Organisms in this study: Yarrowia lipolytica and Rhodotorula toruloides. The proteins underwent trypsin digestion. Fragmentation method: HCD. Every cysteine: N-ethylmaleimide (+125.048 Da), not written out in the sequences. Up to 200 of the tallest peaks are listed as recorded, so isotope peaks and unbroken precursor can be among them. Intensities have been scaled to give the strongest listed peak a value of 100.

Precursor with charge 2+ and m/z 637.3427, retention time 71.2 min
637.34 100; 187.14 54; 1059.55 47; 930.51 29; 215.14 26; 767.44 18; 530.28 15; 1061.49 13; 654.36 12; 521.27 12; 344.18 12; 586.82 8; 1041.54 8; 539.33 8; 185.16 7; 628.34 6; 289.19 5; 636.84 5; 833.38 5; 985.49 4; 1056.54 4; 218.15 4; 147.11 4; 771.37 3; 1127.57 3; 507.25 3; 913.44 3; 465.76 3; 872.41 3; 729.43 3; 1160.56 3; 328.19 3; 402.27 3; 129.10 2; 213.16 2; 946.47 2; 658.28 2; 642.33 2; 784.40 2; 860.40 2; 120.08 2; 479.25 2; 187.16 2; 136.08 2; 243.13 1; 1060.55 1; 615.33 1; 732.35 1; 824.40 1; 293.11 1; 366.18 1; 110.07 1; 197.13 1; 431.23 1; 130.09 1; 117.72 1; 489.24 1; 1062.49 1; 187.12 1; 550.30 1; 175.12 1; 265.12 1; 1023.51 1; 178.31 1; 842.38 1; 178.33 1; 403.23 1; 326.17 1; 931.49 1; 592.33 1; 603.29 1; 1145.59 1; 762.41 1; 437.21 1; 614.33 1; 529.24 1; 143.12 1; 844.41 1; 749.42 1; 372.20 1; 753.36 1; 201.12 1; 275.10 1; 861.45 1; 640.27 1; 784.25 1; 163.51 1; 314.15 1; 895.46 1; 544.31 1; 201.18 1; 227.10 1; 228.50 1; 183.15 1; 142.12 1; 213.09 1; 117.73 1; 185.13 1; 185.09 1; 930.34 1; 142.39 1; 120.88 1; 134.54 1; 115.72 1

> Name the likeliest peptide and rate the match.
TLEYLDHIAAK (prob. 99%)

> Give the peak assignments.
y1 = 147.11, y2 = 218.15, y3 = 289.19, y4 = 402.27, y5 = 539.33, y6 = 654.36, y7 = 767.44, y8 = 930.51, y8++ = 465.76, y9 = 1059.55, y9++ = 530.28, y10++ = 586.82, b2 = 215.14, b3 = 344.18, b4 = 507.25, b7 = 872.41, b8 = 985.49, b9 = 1056.54, b10 = 1127.57, y1-H2O = 129.10, y1-NH3 = 130.09, y2-NH3 = 201.12, y9-H2O = 1041.54, y9-H2O++ = 521.27, b2-H2O = 197.13, b3-H2O = 326.17, b4-H2O = 489.24, a2 = 187.14, p-H2O++ = 628.34, p++ = 637.34, internal IA = 185.13, internal LE = 243.13, internal EY-CO = 265.12, internal EY-H2O = 275.10, internal EY = 293.11, internal LDH = 366.18, internal DHIA = 437.21, internal YLDH = 529.24, imm H = 110.07, imm Y = 136.08, y9 iso1 = 1060.55

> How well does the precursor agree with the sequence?
With a calculated m/z of 637.3430, the error comes to -0.4 ppm.

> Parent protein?
isocitrate dehydrogenase (NADP(+)) (FGENESH: predicted gene_15.66, A0A0K3CMN9, Rhodotorula toruloides), residues 500 to 510 (other genes whose proteins hold it: 2).